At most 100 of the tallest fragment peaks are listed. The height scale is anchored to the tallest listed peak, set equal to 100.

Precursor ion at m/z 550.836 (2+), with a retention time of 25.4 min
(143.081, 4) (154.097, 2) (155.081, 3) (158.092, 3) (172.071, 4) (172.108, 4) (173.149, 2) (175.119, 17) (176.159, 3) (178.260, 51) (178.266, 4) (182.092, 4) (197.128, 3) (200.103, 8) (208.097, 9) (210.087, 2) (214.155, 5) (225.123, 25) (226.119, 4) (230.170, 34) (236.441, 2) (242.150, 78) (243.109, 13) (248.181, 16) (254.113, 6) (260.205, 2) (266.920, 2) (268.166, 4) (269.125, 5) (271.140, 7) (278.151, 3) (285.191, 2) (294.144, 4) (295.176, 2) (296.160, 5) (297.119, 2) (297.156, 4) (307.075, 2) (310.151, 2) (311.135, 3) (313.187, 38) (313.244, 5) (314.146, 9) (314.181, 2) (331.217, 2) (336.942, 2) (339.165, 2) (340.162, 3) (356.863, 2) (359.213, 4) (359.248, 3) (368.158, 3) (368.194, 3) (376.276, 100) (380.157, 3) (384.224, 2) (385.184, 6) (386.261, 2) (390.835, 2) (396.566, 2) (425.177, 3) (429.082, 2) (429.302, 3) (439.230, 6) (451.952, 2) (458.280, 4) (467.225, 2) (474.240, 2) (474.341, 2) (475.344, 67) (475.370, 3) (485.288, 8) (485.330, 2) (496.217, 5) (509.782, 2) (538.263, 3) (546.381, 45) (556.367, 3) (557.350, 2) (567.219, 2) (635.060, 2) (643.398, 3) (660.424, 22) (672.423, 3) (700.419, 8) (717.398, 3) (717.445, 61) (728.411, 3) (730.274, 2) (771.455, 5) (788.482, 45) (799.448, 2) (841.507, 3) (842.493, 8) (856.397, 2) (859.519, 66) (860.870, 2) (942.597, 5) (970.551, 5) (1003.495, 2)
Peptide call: LQAAGNAVK(+229.16)
Confidence in the match: 99%
Also possible: none found
Elemental formula: C45[13C]4H86N13[15N]O14; Calculated mass: 1099.6552 Da; Matched intensity: 70%
Ion assignments:
* 143.081 = int. AA
* 172.071 = int. GN
* 172.108 = int. QA-CO
* 200.103 = int. QA
* 214.155 = a2
* 225.123 = b2-NH3
* 230.170 = cleaved tag
* 242.150 = b2
* 243.109 = int. AGN
* 271.140 = int. QAA
* 285.191 = a3
* 295.176 = b3-H2O
* 296.160 = b3-NH3
* 313.187 = b3
* 314.146 = int. AAGN
* 359.248 = y1-NH3
* 376.276 = y1
* 384.224 = b4
* 475.344 = y2
* 538.263 = b6-NH3
* 546.381 = y3
* 643.398 = y4-NH3
* 660.424 = y4
* 700.419 = y5-NH3
* 717.445 = y5
* 771.455 = y6-NH3
* 788.482 = y6
* 842.493 = y7-NH3
* 859.519 = y7
* 970.551 = y8-NH3

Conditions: Sample organism: Cricetulus griseus. Recorded for this sample: tmt channels: CHO-K1-IgG cells, CHL-YN-IgG cells, lung tissue (triplicates); fraction: 23. Proteolysis was carried out with trypsin. The measurements used Orbitrap Fusion Lumos as the mass spectrometer and HCD for fragmentation.